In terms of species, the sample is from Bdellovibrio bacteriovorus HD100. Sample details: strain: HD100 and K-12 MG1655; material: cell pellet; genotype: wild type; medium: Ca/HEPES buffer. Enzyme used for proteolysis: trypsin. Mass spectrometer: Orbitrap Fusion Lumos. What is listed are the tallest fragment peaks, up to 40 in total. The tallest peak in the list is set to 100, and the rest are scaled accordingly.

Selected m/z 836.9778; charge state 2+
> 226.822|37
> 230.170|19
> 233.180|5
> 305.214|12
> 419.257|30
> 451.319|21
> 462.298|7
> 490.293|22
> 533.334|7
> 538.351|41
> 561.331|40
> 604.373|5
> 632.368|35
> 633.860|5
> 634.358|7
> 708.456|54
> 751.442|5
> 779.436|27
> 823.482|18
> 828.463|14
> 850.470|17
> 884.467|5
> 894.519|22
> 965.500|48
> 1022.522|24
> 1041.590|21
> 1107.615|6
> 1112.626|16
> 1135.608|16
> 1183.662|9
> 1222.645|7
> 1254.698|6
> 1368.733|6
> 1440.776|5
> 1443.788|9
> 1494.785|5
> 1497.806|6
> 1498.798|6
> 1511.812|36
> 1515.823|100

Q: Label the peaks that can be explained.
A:
mz,ion
451.319,y1
538.351,y2
708.456,y4
823.482,y5
894.519,y6
1041.590,y7
1112.626,y8
1183.662,y9
1254.698,y10
419.257,b1
490.293,b2
561.331,b3
632.368,b4
779.436,b5
850.470,b6
965.500,b7
1022.522,b8
1135.608,b9
1222.645,b10
462.298,a2
533.334,a3
604.373,a4
751.442,a5
1107.615,a9
828.463,precursor-NH3 2+
305.214,intact tag

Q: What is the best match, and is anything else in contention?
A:
- [TMTpro]-NAAAFADGISK[TMTpro] (confident, 99%)

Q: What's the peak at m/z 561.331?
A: The identity of the m/z 561.331 peak is b3: the first 3 residues (NAA), charge 1+.

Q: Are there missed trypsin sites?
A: It has none.